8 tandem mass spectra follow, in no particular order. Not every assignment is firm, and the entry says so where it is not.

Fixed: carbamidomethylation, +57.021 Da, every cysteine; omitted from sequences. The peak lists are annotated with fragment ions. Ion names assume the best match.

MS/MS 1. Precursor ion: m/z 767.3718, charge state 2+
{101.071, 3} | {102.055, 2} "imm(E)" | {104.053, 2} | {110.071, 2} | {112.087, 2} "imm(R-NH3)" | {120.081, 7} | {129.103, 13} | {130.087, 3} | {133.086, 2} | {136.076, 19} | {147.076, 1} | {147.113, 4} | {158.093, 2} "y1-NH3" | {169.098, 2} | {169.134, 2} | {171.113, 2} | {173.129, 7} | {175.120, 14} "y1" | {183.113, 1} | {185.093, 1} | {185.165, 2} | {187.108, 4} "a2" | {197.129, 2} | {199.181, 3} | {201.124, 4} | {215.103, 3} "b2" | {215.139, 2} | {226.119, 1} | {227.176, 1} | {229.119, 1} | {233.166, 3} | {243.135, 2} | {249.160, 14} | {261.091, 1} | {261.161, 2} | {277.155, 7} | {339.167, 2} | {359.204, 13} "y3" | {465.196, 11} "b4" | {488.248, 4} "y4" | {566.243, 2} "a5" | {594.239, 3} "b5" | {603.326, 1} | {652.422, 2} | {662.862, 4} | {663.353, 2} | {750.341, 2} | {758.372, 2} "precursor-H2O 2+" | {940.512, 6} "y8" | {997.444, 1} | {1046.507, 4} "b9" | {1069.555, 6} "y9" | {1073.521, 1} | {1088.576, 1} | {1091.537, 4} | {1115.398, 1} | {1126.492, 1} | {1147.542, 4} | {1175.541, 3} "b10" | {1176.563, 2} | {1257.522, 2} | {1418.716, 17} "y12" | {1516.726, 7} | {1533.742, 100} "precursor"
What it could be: {"DVIDEPIIEEPSR with a sodium ion in place of a proton (+21.982 Da) (unlocalised)": 0.90}
Species: Homo sapiens

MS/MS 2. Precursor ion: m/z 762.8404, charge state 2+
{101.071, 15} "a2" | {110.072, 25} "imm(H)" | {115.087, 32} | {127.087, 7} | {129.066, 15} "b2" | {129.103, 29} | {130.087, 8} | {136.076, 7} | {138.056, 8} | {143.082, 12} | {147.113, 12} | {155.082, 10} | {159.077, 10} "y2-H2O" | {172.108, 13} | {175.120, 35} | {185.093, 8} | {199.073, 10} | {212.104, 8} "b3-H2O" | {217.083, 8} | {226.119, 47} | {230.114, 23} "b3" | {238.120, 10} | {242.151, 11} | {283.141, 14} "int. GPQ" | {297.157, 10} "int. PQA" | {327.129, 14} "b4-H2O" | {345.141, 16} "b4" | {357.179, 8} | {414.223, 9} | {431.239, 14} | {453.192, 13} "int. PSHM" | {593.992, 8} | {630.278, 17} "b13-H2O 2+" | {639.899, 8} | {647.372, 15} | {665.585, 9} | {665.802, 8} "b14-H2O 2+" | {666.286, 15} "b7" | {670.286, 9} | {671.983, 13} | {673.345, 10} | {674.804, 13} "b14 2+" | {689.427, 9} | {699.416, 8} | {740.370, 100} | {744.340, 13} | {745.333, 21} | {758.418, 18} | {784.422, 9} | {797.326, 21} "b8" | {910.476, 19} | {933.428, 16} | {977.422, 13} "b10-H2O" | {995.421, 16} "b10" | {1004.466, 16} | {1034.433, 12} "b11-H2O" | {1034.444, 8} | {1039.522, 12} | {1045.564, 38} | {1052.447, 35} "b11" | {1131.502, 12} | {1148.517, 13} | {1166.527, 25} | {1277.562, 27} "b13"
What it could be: {"AGTDPSHMPTGPQAAS": 0.99}
Matched intensity: 32%; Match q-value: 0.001; Species: Homo sapiens

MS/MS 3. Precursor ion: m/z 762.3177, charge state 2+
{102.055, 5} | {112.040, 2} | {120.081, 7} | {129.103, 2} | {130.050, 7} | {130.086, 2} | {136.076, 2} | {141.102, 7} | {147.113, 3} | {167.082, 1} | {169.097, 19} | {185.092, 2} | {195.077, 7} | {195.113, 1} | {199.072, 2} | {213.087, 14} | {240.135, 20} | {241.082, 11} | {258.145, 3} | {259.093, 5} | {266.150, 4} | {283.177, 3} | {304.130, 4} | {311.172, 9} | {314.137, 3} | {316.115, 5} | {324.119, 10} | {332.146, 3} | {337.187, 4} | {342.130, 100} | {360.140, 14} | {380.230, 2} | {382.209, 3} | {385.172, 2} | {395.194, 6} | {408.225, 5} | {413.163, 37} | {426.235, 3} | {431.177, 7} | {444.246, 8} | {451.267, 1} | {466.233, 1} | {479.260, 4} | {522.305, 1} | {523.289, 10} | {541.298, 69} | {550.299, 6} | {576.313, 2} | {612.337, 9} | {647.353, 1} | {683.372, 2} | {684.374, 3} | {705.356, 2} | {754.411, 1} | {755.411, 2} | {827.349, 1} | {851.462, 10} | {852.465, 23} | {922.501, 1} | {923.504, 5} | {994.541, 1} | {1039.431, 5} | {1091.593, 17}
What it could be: no reliable match

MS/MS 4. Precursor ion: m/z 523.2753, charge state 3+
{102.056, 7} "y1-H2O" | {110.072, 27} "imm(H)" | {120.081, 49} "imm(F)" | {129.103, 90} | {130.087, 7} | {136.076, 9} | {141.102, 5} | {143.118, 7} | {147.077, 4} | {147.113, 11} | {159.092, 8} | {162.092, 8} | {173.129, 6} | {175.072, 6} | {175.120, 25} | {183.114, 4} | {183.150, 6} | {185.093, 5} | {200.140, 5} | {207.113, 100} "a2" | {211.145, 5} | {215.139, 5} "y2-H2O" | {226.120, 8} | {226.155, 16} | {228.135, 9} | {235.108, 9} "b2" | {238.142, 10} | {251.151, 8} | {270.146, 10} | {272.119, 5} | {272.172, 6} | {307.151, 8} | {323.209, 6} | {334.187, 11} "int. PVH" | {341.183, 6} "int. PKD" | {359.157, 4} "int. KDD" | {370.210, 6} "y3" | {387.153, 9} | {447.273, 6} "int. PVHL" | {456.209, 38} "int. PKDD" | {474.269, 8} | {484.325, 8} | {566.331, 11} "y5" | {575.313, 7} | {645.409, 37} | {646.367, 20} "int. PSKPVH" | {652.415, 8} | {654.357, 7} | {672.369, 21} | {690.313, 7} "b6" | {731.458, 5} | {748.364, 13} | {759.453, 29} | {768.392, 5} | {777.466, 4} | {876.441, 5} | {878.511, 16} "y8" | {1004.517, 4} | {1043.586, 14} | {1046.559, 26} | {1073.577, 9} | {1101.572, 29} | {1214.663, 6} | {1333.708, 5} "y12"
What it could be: {"SFPKDDPSKPVHLT": 0.40}

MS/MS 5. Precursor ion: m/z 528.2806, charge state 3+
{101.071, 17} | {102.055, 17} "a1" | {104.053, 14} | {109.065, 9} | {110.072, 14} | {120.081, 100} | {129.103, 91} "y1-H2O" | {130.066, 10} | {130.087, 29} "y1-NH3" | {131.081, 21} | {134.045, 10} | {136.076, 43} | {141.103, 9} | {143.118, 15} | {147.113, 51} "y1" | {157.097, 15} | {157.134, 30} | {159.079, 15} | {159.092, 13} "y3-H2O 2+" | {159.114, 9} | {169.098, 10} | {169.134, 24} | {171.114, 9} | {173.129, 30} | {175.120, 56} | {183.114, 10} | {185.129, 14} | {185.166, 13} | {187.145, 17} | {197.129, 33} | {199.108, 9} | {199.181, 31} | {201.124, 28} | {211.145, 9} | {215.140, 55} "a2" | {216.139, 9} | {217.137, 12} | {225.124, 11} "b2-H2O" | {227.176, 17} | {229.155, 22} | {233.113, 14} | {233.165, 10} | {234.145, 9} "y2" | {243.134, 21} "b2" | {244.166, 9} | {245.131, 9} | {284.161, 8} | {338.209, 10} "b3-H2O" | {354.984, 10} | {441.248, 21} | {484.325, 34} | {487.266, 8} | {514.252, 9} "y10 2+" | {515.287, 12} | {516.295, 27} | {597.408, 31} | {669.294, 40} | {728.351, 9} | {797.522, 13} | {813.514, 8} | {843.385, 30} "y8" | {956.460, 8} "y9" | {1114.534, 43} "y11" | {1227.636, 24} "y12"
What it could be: {"ELLLSAIDSVNATSK and a sodium ion in place of a proton (+21.982 Da), position not fixed by the fragments": 0.90}
Species: Homo sapiens

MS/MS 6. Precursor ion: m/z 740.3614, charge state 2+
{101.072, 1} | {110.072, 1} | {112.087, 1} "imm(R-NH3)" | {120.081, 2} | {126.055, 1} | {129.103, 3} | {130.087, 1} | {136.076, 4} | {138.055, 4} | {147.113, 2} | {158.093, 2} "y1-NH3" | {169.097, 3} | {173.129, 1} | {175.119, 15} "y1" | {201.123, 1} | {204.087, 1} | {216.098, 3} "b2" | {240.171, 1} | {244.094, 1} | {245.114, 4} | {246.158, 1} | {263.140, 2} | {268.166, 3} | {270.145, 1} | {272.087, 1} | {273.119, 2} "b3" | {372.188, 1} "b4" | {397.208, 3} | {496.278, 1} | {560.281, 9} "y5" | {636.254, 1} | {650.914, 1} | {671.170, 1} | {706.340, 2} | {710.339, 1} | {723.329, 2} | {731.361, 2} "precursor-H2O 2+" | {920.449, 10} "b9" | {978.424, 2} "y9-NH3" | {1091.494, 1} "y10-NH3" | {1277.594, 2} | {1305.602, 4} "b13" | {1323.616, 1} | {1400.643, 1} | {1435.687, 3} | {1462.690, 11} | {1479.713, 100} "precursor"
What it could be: {"NTGVILANDANAER, carrying a sodium ion in place of a proton (+21.982 Da) at an undetermined site": 0.40}

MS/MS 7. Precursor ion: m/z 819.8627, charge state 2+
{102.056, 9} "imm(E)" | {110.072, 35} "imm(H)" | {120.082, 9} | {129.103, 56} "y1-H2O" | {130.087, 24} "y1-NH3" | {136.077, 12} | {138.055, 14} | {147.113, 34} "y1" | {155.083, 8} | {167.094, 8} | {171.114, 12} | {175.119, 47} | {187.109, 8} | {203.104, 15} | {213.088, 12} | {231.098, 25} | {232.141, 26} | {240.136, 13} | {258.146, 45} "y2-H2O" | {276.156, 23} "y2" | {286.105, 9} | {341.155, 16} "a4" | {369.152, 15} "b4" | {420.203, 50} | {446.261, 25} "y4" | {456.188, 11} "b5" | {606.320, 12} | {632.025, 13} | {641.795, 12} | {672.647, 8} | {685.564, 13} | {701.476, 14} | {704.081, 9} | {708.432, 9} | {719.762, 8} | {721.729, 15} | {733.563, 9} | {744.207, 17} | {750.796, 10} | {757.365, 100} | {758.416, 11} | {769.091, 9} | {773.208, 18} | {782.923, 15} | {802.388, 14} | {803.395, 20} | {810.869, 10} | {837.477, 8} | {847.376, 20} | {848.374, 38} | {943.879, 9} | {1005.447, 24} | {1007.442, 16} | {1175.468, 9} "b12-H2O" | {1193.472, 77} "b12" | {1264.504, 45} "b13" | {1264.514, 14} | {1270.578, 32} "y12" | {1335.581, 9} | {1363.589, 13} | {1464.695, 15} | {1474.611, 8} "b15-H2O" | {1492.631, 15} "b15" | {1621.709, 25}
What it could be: {"SSGHSSSELSPDAVEK and a sodium ion in place of a proton (+21.982 Da), position not fixed by the fragments": 0.40}

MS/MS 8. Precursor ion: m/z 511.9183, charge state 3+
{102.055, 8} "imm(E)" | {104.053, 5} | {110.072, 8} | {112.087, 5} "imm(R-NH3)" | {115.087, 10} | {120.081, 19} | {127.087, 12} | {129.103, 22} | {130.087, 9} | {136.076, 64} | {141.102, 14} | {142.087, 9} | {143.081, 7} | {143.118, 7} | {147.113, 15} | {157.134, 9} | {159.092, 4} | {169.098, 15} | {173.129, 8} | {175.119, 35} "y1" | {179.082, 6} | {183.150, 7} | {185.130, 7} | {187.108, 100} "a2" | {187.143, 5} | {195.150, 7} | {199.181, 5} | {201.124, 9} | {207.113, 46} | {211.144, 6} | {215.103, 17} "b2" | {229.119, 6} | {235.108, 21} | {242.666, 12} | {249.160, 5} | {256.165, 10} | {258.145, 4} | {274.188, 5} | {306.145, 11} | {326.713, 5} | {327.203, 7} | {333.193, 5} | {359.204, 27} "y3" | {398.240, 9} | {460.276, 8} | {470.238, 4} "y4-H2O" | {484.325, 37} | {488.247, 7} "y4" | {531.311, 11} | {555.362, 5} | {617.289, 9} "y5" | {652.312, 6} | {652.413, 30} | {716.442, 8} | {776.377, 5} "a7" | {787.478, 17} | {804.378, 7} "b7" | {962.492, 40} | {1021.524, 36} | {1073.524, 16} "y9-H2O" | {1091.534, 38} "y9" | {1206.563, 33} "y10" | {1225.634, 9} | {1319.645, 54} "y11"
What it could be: {"DVIDEPIIEEPSR with a sodium ion in place of a proton (+21.982 Da); the site is not settled": 0.90}
Species: Homo sapiens

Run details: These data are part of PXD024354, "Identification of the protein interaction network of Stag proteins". The sample was taken from Homo sapiens. The protease here was trypsin. Measured on Q Exactive. Where isotope peaks gave a fragment's charge, it was converted to its singly charged m/z.